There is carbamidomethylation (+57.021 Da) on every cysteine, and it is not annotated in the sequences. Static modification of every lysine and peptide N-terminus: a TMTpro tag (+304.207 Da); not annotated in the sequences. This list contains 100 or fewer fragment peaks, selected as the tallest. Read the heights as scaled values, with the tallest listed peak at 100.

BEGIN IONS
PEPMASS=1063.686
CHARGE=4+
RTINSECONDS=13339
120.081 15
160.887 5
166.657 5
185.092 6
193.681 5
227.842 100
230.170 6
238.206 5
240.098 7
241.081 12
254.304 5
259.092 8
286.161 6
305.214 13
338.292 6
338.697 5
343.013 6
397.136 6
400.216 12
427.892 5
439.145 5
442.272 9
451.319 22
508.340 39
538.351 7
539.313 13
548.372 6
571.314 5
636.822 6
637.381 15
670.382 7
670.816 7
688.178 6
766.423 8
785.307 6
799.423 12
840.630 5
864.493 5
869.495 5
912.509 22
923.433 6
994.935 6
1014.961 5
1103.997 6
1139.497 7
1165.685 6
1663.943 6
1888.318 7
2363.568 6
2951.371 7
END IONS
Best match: HEVEITSDGM[Oxidation]ETTFIDS[Phospho]VEDS[Phospho]ES[Phospho]EEEEEGK - less likely; alternatively HEVEITSDGM[Oxidation]ETT[Phospho]FIDS[Phospho]VEDS[Phospho]ESEEEEEGK - less likely; alternatively HEVEITSDGM[Oxidation]ET[Phospho]TFIDS[Phospho]VEDS[Phospho]ESEEEEEGK - less likely; alternatively HEVEITSDGM[Oxidation]ETT[Phospho]FIDSVEDS[Phospho]ES[Phospho]EEEEEGK - less likely
Localization is not certain.
Peaks accounted for for the leading candidate:
y1: 451.319
y2: 508.340
y3: 637.381
y4: 766.423
b1: 442.272
b2: 571.314
b2++: 286.161
b3: 670.382
b4: 799.423
b4++: 400.216
b5: 912.509
b9++: 636.822
immonium F: 120.081
cleaved tag: 305.214

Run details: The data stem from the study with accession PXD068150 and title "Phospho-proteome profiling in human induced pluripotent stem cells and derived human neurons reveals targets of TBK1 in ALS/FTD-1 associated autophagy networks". Species of origin: Homo sapiens. Sample conditions: method: TMTpro 18-plex, Orbitrap HCD MS2. Protease used: trypsin. MS2 fragmentation method: HCD.